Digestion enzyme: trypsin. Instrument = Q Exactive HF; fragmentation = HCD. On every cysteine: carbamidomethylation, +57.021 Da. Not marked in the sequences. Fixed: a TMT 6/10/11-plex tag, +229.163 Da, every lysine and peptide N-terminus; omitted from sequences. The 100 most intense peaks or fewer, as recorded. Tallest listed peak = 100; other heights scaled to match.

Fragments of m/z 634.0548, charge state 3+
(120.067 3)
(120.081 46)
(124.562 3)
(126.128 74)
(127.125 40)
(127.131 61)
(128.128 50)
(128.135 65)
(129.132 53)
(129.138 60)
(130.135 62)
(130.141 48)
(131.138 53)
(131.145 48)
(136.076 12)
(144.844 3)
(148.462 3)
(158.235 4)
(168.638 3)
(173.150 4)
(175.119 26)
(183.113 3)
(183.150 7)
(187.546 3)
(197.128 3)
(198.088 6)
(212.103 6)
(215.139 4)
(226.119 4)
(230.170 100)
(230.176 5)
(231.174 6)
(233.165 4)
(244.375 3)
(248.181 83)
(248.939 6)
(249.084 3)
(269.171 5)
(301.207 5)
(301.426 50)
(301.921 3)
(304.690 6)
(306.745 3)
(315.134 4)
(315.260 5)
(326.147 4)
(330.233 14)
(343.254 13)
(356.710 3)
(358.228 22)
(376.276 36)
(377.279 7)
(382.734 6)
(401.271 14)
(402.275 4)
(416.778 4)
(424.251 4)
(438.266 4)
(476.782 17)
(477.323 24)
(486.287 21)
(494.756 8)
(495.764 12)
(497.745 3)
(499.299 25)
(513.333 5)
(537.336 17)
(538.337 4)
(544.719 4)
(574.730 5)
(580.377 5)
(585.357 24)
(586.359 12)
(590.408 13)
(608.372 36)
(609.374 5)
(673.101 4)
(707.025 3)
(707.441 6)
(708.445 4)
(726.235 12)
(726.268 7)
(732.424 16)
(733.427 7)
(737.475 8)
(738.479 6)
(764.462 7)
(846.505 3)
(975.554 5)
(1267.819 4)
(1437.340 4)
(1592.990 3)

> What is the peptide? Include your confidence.
HGLAVGANTIFLTK
Posterior probability: 99%
Lower-ranked matches: none close

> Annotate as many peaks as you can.
y1 at 376.276, y2 at 477.323, y3 at 590.408, y4 at 737.475, b2 at 424.251, b3 at 537.336, b3^2 at 269.171, b4 at 608.372, b4^2 at 304.690, b5 at 707.441, b6 at 764.462, b6^2 at 382.734, y5-H2O^2 at 416.778, a4 at 580.377, immonium F at 120.081, whole tag at 230.170, tag reporter at 126.128, tag reporter at 127.125, tag reporter at 127.131, tag reporter at 128.128, tag reporter at 128.135, tag reporter at 129.132, tag reporter at 129.138, tag reporter at 130.135, tag reporter at 130.141, tag reporter at 131.138, tag reporter at 131.145, whole tag iso1 at 231.174, y1 iso1 at 377.279, b3 iso1 at 538.337, b4 iso1 at 609.374, b5 iso1 at 708.445, y4 iso1 at 738.479

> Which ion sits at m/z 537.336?
What appears at m/z 537.336 is b3, namely the first 3 residues (HGL), charge 1+.

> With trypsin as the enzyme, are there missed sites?
No, none.

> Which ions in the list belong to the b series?
b2, b3, b4, b5 and b6.